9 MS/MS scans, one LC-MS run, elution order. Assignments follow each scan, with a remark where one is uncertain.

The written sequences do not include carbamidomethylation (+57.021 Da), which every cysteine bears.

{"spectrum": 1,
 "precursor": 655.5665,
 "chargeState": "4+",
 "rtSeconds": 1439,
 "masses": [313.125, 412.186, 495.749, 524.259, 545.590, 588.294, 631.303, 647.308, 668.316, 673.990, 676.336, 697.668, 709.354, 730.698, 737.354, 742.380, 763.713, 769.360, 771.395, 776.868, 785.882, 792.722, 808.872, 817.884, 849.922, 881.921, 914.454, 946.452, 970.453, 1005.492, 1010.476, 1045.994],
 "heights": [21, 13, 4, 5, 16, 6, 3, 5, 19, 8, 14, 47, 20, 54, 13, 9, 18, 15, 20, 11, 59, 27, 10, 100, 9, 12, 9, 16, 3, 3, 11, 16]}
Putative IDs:
* DQSVVAQEKPPM(ox)SSESSSSVPDRR	0.90
Modifications: oxidation on M12
Calculated monoisotopic mass: 2618.2242 Da
What each peak is:
y9++: 495.749
y12++: 647.308
y14++: 769.360
y15++: 817.884
y15+++: 545.590
y16++: 881.921
y16+++: 588.294
y17++: 946.452
y17+++: 631.303
y18++: 1010.476
y18+++: 673.990
y19++: 1045.994
y19+++: 697.668
y20+++: 730.698
y21+++: 763.713
y22+++: 792.722
y14-CH4SO++: 737.354
y15-CH4SO++: 785.882
y15-H2O++: 808.872
y17-CH4SO++: 914.454
b4-H2O: 412.186

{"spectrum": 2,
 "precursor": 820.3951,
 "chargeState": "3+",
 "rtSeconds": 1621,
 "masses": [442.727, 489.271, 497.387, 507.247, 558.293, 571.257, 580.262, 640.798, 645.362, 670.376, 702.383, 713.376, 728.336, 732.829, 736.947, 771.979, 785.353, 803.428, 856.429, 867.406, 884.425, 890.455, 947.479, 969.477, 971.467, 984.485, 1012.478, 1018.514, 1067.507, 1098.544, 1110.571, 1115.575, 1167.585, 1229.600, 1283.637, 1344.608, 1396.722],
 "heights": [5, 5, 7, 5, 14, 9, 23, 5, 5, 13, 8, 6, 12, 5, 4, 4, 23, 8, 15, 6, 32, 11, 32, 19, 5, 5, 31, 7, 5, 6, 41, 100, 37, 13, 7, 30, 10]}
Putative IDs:
* RDVAGGGDGVQM(ox)ANPAGSTGGVNLDK	0.99
Modifications: oxidation on M12
Calculated monoisotopic mass: 2458.1507 Da
What each peak is:
y4: 489.271
y6: 645.362
y7: 702.383
y8: 803.428
y9: 890.455
y10: 947.479
y11: 1018.514
y12: 1115.575
y12++: 558.293
y13: 1229.600
b8: 728.336
b9: 785.353
b10: 884.425
b11: 1012.478
b12++: 580.262
b14: 1344.608
y12-NH3: 1098.544
y14-NH3: 1283.637
b10-NH3: 867.406
b12-H2O++: 571.257
a10: 856.429
a11: 984.485

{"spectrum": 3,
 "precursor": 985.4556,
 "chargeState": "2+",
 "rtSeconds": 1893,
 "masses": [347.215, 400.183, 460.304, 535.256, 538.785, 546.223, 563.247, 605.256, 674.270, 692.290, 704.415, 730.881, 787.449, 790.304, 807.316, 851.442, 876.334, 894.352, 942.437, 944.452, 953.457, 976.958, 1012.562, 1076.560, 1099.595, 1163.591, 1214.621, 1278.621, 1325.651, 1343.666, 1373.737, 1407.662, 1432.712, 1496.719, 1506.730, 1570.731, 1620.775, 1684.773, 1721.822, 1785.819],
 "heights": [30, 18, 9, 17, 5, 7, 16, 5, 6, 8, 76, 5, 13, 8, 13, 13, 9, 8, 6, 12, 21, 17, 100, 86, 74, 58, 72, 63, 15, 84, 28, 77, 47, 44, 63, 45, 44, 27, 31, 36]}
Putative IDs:
* SPTNYEDSPQM(ox)PFIATR	0.99
Modifications: oxidation on M11
Calculated monoisotopic mass: 1968.8887 Da
What each peak is:
y6: 704.415
y7: 851.442
y9: 1076.560
y9++: 538.785
y10: 1163.591
y11: 1278.621
y12: 1407.662
y13: 1570.731
y14: 1684.773
y15: 1785.819
b4: 400.183
b5: 563.247
b6: 692.290
b7: 807.316
b8: 894.352
y7-CH4SO: 787.449
y9-CH4SO: 1012.562
y10-CH4SO: 1099.595
y11-CH4SO: 1214.621
y12-CH4SO: 1343.666
y13-CH4SO: 1506.730
y14-CH4SO: 1620.775
y15-CH4SO: 1721.822
b5-NH3: 546.223
b8-H2O: 876.334
a5: 535.256
prec-CH4SO++: 953.457
int(PTNYE): 605.256

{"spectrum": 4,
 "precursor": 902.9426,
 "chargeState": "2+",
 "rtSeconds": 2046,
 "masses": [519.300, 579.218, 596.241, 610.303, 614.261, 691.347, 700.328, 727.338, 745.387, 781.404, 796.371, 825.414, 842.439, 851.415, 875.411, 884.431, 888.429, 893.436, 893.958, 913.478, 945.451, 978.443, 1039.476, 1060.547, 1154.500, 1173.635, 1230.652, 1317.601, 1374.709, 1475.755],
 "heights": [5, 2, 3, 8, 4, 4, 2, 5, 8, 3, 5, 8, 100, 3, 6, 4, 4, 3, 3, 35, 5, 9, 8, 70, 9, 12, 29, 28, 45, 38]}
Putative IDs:
* NSQTGSGIFAPPEISGSR	0.90
Modifications: none
Calculated monoisotopic mass: 1803.8751 Da
What each peak is:
y7: 745.387
y8: 842.439
y9: 913.478
y10: 1060.547
y11: 1173.635
y12: 1230.652
y14: 1374.709
y15: 1475.755
y8-NH3: 825.414
b7-H2O: 614.261
b8-H2O: 727.338
b10-H2O: 945.451

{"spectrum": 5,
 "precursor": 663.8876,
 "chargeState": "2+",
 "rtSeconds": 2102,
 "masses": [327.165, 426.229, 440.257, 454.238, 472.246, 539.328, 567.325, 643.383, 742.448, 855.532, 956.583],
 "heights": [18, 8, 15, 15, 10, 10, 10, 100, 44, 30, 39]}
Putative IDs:
* AADLTLVPSAAIGK	0.90
Modifications: none
Calculated monoisotopic mass: 1325.7555 Da
What each peak is:
y7: 643.383
y8: 742.448
y9: 855.532
y10: 956.583
b5: 472.246
b5-H2O: 454.238
b6-H2O: 567.325

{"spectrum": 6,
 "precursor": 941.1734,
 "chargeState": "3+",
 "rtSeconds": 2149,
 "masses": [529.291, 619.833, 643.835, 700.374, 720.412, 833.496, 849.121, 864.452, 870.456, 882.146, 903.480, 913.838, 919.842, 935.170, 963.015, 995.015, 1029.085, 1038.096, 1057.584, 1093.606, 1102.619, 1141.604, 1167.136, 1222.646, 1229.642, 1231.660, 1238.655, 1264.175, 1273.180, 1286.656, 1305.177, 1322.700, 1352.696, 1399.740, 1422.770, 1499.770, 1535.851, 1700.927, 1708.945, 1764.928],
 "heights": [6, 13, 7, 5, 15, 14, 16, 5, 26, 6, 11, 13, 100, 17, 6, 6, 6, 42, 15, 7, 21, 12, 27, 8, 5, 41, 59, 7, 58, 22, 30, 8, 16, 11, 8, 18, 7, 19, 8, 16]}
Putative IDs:
* LVM(ox)EEEPLRPLVIGGDHSISYPVVR	0.80
* LVM(ox)EEEPLRPLVLGGDHSISYPVVR	0.15
I/L variants: identical fragment masses.
What each peak is (top candidate):
y6: 720.412
y7: 833.496
y9: 1057.584
y9++: 529.291
y11: 1229.642
y12: 1286.656
y12++: 643.835
y13: 1399.740
y13++: 700.374
y16: 1708.945
y19++: 1038.096
y20++: 1102.619
y21++: 1167.136
y22++: 1231.660
y23++: 1305.177
y23+++: 870.456
y24+++: 903.480
b12: 1422.770
b13: 1535.851
b16: 1764.928
b18++: 995.015
y19-H2O++: 1029.085
y20-H2O++: 1093.606
y22-H2O++: 1222.646
y23-CH4SO++: 1273.180
b16-CH4SO: 1700.927
prec-CH4SO+++: 919.842
prec-H2O+++: 935.170
Probably co-isolated: GPIIFNPPQSAADVAQVR/2 at m/z 940.51, with y11 1141.604, y12 1238.655, y13 1352.696, y14 1499.770

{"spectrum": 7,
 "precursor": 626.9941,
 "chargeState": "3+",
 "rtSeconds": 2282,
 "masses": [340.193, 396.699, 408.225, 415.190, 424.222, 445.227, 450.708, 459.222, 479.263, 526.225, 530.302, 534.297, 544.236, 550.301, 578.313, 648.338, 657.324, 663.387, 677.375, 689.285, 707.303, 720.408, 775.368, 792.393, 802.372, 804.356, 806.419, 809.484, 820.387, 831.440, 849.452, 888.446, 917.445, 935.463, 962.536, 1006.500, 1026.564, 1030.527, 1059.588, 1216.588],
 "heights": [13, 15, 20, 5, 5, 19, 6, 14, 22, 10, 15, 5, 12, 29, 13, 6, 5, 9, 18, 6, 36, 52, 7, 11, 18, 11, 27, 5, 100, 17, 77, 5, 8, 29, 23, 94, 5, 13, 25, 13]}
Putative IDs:
* GDNKEYLPIEGLAAFNK	0.99
Modifications: none
Calculated monoisotopic mass: 1877.9523 Da
What each peak is:
y3: 408.225
y4: 479.263
y5: 550.301
y6: 663.387
y7: 720.408
y8: 849.452
y9: 962.536
y10: 1059.588
y10++: 530.302
b4: 415.190
b5: 544.236
b6: 707.303
b7: 820.387
b8: 917.445
b8++: 459.222
b9: 1030.527
b11: 1216.588
y8-H2O: 831.440
b5-H2O: 526.225
b6-H2O: 689.285
b7-H2O: 802.372
b8-NH3++: 450.708
a7: 792.393
int(KEYL): 534.297

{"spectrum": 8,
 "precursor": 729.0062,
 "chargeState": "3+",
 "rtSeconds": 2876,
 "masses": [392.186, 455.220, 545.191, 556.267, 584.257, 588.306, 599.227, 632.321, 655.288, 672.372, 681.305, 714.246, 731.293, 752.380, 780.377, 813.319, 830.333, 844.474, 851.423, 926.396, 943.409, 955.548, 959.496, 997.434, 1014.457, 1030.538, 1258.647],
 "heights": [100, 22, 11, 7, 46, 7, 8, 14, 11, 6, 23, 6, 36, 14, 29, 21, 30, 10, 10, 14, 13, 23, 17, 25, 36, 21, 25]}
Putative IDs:
* NEDGEWVLAPVEEEPVPEF	0.90
Modifications: none
Calculated monoisotopic mass: 2183.9899 Da
What each peak is:
y3: 392.186
y5: 588.306
b5: 545.191
b7: 830.333
b8: 943.409
b9: 1014.457
b6-NH3: 714.246
b7-NH3: 813.319
b8-NH3: 926.396
b9-NH3: 997.434
int(PVEEE): 584.257

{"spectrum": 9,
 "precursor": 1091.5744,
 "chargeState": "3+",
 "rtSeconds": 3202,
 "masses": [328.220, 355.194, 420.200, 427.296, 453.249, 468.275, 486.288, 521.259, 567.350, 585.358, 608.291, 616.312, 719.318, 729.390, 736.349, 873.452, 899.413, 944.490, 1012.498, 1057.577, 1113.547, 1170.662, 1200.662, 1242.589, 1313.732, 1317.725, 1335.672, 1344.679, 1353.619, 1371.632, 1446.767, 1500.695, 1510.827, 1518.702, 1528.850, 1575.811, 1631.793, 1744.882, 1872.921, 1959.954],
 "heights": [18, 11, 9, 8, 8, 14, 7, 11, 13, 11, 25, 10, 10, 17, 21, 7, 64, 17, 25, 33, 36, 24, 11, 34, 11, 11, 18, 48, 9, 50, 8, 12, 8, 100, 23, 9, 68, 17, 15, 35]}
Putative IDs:
* TLLVSAPGLGQYISGAILFEETLYQSTTDGK	0.99
Modifications: none
Calculated monoisotopic mass: 3271.6864 Da
What each peak is:
y5: 521.259
y6: 608.291
y7: 736.349
y8: 899.413
y9: 1012.498
y10: 1113.547
y11: 1242.589
y12: 1371.632
y13: 1518.702
y14: 1631.793
y15: 1744.882
y17: 1872.921
y18: 1959.954
y25++: 1344.679
b3: 328.220
b4: 427.296
b6: 585.358
b12: 1200.662
b13: 1313.732
b16: 1528.850
y7-NH3: 719.318
y12-H2O: 1353.619
y13-H2O: 1500.695
y25-H2O++: 1335.672
b6-H2O: 567.350
b16-H2O: 1510.827
int(PGLGQ): 453.249
int(PGLGQY): 616.312

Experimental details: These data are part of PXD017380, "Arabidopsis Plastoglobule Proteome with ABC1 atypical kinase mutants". Species: Arabidopsis thaliana. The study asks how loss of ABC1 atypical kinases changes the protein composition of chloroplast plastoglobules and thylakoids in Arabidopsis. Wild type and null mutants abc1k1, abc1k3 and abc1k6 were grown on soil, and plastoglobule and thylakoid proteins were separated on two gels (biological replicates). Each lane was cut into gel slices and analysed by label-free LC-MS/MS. The sample: strain: Col-0; time: 2.5 weeks growth; medium: soil, 16 hour photoperiod. Enzyme: trypsin. Spectra from Q Exactive.